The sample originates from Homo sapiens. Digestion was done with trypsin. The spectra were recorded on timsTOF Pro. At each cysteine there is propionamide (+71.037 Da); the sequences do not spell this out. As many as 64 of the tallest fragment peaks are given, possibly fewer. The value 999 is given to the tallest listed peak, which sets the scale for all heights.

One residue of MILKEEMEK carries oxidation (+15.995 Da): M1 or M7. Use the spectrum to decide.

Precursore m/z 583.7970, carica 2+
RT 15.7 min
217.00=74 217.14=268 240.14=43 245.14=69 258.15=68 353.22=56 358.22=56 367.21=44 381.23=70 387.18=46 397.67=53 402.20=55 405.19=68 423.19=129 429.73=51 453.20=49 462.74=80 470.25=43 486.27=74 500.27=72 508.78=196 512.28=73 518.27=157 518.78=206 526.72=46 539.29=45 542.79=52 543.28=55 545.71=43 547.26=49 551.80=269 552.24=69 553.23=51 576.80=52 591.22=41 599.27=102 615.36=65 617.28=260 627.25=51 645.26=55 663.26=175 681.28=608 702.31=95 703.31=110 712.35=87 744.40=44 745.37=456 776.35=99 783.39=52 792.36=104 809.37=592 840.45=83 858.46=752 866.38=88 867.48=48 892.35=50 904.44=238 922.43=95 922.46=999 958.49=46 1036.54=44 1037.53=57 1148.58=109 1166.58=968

The modification must be on M7, not on M1, to fit y5 at 681.28, y6 at 809.37 and y7 at 922.46. The peptide is MILKEEM[+15.9949]EK; the site is M7.

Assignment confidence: confident
Interpreted peaks: 423.19 y3, 552.24 y4, 681.28 y5, 809.37 y6, 405.19 y6++, 922.46 y7, 518.27 y8++, 245.14 b2, 358.22 b3, 615.36 b5, 744.40 b6, 258.15 y2-H2O, 617.28 y5-CH4SO, 663.26 y5-H2O, 745.37 y6-CH4SO, 858.46 y7-CH4SO, 904.44 y7-H2O, 486.27 y8-CH4SO++, 217.14 a2, 551.80 precursor-CH4SO++, 1166.58 precursor